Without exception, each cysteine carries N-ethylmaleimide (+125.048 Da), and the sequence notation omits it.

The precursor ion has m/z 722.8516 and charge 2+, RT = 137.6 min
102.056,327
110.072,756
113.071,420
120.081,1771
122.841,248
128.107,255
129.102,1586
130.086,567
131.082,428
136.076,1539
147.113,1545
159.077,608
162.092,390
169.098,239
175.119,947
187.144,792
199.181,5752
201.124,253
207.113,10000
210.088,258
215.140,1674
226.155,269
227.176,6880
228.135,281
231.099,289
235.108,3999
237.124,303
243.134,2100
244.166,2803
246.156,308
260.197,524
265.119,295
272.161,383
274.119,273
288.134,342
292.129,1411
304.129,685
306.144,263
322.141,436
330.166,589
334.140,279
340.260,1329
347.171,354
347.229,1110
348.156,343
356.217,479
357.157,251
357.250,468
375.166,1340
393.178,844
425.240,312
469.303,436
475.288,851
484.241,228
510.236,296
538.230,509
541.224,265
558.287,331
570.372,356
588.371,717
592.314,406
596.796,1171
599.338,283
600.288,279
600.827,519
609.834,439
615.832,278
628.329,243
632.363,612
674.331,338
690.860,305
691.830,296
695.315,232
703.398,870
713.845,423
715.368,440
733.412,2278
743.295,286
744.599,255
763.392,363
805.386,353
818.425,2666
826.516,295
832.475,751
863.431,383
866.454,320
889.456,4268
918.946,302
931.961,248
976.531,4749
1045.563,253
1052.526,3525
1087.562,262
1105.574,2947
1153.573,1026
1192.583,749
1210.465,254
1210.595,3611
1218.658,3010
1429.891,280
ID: SFGTYADDLQSIK
Probability correct: 0.99
Calculated mass: 1443.6882 Da
Share of listed intensity explained: 48%
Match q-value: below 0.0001
Neutral mass: 1443.689 Da
Order not fixed by the main ion series: S1-F2
Peak annotations:
a2 207.113
y8 889.456
b2 235.108
y11 1210.595
y9 1052.526
y7 818.425
imm(F) 120.081
y1-H2O 129.102
y1 147.113
imm(Y) 136.076
b3 292.129
b4-H2O 375.166
y11-H2O++ 596.796
y3 347.229
y10 1153.573
y6 703.398
y4 475.288
b4 393.178
y11-H2O 1192.583
y5 588.371
int GTY-H2O 304.129
int GT 159.077
y1-NH3 130.086
y2 260.197
b5-H2O 538.230
int GTY 322.141
int GT-CO 131.082
precursor-H2O++ 713.845
int FGT-H2O 288.134
int TY-CO 237.124
int TY 265.119
b3-H2O 274.119
int FGT 306.144
int SI 201.124
Probably co-isolated: LLLESGVTSTSLPK (2+), giving b2 227.176, y2 244.166, b3 340.260, y3 357.250, b4 469.303, y6 632.363, y7 733.412, y8 832.475, y10 976.531, y11 1105.574, y12 1218.658

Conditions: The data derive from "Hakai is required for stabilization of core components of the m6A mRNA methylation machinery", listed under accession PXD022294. Source species: Drosophila melanogaster. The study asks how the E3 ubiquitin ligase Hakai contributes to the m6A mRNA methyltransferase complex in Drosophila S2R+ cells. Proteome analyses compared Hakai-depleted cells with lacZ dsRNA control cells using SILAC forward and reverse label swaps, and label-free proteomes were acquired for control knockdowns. Conditions of this sample: strain: S2R+; material: cells; genotype: control knockdown (lacZ dsRNA). The digesting enzyme was trypsin. The measurements used Q Exactive Plus as the mass spectrometer and HCD for fragmentation.